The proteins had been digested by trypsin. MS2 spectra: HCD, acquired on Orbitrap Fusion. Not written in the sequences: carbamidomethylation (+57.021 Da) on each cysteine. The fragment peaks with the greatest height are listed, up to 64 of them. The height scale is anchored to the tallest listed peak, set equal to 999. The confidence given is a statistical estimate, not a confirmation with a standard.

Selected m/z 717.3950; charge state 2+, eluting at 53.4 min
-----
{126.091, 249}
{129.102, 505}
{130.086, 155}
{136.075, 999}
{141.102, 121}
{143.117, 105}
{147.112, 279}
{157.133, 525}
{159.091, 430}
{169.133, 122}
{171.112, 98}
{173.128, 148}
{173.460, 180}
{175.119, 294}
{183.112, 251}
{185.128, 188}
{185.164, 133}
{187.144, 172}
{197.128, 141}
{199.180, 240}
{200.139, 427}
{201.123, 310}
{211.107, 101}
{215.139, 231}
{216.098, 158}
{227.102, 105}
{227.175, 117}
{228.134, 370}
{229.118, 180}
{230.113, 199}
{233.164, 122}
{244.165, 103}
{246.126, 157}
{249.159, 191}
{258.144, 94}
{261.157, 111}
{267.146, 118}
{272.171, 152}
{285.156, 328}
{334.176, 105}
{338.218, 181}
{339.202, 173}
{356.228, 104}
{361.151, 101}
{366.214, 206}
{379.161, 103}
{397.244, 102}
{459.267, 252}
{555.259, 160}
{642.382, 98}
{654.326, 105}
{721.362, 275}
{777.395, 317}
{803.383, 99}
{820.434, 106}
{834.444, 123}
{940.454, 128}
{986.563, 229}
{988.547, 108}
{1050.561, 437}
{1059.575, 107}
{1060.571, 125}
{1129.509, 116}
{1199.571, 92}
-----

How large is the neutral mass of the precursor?
1432.775 Da. Working: subtract the proton mass 1.00728 from the m/z, then multiply by 2.

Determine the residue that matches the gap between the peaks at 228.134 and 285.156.
Spacing 57.022 -> glycine (G), residue mass 57.021.

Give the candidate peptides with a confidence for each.
QVGVPSIVVFM[Oxidation]NK - secure

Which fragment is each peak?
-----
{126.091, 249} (n/a)
{129.102, 505} (y1-H2O)
{130.086, 155} (y1-NH3)
{136.075, 999} (n/a)
{141.102, 121} (n/a)
{143.117, 105} (n/a)
{147.112, 279} (y1)
{157.133, 525} (n/a)
{159.091, 430} (n/a)
{169.133, 122} (n/a)
{171.112, 98} (n/a)
{173.128, 148} (n/a)
{173.460, 180} (n/a)
{175.119, 294} (n/a)
{183.112, 251} (n/a)
{185.128, 188} (n/a)
{185.164, 133} (n/a)
{187.144, 172} (n/a)
{197.128, 141} (n/a)
{199.180, 240} (n/a)
{200.139, 427} (a2)
{201.123, 310} (n/a)
{211.107, 101} (b2-NH3)
{215.139, 231} (n/a)
{216.098, 158} (n/a)
{227.102, 105} (n/a)
{227.175, 117} (n/a)
{228.134, 370} (b2)
{229.118, 180} (n/a)
{230.113, 199} (n/a)
{233.164, 122} (n/a)
{244.165, 103} (n/a)
{246.126, 157} (n/a)
{249.159, 191} (n/a)
{258.144, 94} (n/a)
{261.157, 111} (y2)
{267.146, 118} (b3-H2O)
{272.171, 152} (n/a)
{285.156, 328} (b3)
{334.176, 105} (n/a)
{338.218, 181} (n/a)
{339.202, 173} (n/a)
{356.228, 104} (n/a)
{361.151, 101} (n/a)
{366.214, 206} (b4-H2O)
{379.161, 103} (n/a)
{397.244, 102} (VPSI internal)
{459.267, 252} (n/a)
{555.259, 160} (y4)
{642.382, 98} (n/a)
{654.326, 105} (y5)
{721.362, 275} (n/a)
{777.395, 317} (n/a)
{803.383, 99} (n/a)
{820.434, 106} (n/a)
{834.444, 123} (n/a)
{940.454, 128} (n/a)
{986.563, 229} (y9-CH4SO)
{988.547, 108} (n/a)
{1050.561, 437} (y9)
{1059.575, 107} (n/a)
{1060.571, 125} (n/a)
{1129.509, 116} (n/a)
{1199.571, 92} (n/a)
-----

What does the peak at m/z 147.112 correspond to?
m/z 147.112 represents y1, namely the last residue (K), charge 1+.